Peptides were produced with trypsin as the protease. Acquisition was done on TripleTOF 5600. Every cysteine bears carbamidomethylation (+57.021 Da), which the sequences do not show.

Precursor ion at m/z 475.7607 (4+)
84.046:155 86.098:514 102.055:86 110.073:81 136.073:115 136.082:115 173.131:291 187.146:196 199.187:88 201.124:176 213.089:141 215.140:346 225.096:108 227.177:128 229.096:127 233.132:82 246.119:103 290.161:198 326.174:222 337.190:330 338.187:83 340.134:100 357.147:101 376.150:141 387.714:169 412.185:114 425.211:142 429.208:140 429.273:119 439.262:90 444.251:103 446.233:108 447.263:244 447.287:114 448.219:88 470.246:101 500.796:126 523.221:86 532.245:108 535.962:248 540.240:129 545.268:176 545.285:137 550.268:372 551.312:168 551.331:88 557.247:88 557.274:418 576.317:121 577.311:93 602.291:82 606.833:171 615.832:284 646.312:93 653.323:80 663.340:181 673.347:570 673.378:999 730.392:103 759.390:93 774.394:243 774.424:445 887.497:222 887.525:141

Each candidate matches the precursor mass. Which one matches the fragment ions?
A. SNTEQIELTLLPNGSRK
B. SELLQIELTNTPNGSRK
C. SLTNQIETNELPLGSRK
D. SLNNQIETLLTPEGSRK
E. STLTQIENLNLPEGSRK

D - SLNNQIETLLTPEGSRK. b and y ions matched to peaks: 1 for A, 1 for B, 2 for C, 13 for D and 3 for E.

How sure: very high
Fragment matches:
y4 447.263
y5 576.317
y6^2 337.190
y7 774.424
y7^2 387.714
y8 887.497
y8^2 444.251
y9^2 500.796
y10^2 551.312
y11^2 615.832
b2 201.124
b4 429.208
b5 557.274
y11-18^2 606.833
b4-17 412.185
b5-17 540.240
b6-17 653.323
a2 173.131
internal TLLT 429.273
imm. E-18 84.046
imm. L/I 86.098
imm. E 102.055